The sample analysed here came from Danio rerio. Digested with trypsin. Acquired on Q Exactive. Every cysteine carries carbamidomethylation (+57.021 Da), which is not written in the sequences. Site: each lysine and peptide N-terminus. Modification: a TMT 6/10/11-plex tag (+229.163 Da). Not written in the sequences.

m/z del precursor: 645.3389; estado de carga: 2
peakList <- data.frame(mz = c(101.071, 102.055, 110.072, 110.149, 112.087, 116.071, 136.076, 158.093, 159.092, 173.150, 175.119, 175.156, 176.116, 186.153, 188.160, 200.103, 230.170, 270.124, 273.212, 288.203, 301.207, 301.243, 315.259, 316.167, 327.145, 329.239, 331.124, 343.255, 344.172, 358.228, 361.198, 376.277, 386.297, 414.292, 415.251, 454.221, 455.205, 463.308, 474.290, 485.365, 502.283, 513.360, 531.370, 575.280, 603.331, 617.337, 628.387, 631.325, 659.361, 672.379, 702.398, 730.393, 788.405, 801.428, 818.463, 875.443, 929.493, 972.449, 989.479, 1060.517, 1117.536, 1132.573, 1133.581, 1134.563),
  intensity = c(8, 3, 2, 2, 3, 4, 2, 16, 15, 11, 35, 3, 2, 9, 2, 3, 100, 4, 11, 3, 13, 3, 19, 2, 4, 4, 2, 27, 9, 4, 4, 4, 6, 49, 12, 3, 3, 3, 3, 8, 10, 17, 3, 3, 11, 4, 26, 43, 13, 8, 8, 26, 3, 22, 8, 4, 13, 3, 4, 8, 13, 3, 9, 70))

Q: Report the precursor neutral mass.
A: Neutral mass: 1288.663 Da; formula: (m/z − 1.00728) × 2.

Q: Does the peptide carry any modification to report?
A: None.

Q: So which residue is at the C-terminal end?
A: Residue: arginine (R).

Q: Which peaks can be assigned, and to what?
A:
* 175.12 = y1 +R
* 361.20 = y2 +W
* 659.36 = y5 +VAQ
* 788.41 = y6 +E
* 875.44 = y7 +S
* 989.48 = y8 +N
* 301.21 = b1 +A
* 415.25 = b2 +N
* 502.28 = b3 +S
* 631.33 = b4 +E
* 730.39 = b5 +V
* 801.43 = b6 +A
* 929.49 = b7 +Q
* 158.09 = y1-NH3
* 344.17 = y2-NH3
* 972.45 = y8-NH3
* 273.21 = a1
* 474.29 = a3
* 603.33 = a4
* 702.40 = a5
* 331.12 = internal-NSE
* 101.07 = imm Q
* 102.06 = imm E
* 112.09 = imm R-NH3
* 159.09 = imm W
* 230.17 = intact tag

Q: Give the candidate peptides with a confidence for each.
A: ANSEVAQWR
Reliability: 0.99

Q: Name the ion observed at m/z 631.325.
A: That's b4 at m/z 631.325, in other words the first 4 residues (ANSE), charge 1+.

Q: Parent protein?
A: Myosin-7 (LOC100329748, A0AC58ISS6), residues 1368 to 1376; it is shared, with other genes numbering 16.